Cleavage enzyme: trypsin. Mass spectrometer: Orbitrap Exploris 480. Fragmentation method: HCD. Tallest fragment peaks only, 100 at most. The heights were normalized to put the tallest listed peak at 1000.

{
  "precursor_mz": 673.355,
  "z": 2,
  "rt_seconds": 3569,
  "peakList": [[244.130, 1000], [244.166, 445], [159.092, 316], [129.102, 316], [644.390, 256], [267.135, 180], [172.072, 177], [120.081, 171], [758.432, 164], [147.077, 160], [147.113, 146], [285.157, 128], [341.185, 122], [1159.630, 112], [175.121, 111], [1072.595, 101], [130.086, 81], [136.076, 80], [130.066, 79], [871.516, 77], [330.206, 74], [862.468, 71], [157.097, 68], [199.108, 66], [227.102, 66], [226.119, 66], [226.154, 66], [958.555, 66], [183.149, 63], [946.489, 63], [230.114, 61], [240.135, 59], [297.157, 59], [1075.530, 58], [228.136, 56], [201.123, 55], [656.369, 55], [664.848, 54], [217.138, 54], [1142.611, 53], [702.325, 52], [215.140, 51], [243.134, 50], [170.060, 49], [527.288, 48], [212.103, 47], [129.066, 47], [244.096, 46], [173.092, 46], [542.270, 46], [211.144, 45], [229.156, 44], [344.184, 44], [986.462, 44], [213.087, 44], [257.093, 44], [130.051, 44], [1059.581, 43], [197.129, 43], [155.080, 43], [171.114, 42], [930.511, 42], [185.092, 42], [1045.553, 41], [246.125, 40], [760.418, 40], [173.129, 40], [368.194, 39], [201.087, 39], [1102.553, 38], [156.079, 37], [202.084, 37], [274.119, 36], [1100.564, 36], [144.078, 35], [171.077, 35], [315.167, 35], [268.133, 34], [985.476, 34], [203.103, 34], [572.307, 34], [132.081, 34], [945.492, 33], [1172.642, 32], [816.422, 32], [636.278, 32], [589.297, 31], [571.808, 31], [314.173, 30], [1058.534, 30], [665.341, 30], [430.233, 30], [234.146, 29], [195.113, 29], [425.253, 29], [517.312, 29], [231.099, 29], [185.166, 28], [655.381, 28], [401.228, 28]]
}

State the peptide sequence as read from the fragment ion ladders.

The precursor m/z of 673.355 at charge 2+ translates to a neutral mass of 1344.695 Da.

The y-ion series, read from the C-terminus, with a start of 19.018 (water plus a proton):
y1 147.113: +128.095 = K
y2 244.166: +97.053 = P
y? 644.390: +400.224 = an unresolved gap
y? 758.432: +114.042 = N
y? 871.516: +113.084 = L/I
y? 958.555: +87.039 = S
y? 1072.595: +114.040 = N
y? 1159.630: +87.035 = S
The last y ion falls 186.07 short of MH+, which corresponds to W

Here is the b series, read from the N-terminus and starting from a proton (1.007):
b2 274.119: +273.112 = a gap that fits C(+57.02) + L/I, or S + W (order open)
b? 702.325: +428.206 = an unresolved gap
b? 1102.553: +400.228 = an unresolved gap
The last b ion falls 225.14 short of MH+ minus water, which corresponds to a gap that fits K + P (order open)

Partial sequence: WSNSLN[400.228]PK. Mass does not tell L from I, so L stands for either.

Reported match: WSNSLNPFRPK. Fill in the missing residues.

400.228 Da is PFR, whose residues add up to 400.222.
The peptide's calculated mass is 1344.694 Da.

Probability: 0.99
Explained peaks: {"y2": 244.166, "imm W": 159.092, "y1-18": 129.102, "y5": 644.390, "imm F": 120.081, "y6": 758.432, "y1": 147.113, "y10": 1159.630, "y9": 1072.595, "y1-17": 130.086, "y7": 871.516, "y2-18": 226.154, "y8": 958.555, "NSL-18 internal": 297.157, "parent-17^2": 664.848, "y10-17": 1142.611, "b6": 702.325, "a2": 246.125, "b9": 1102.553, "b2": 274.119, "NSL internal": 315.167, "y10-17^2 iso1": 572.307, "y10-17^2": 571.808, "PFR internal": 401.228}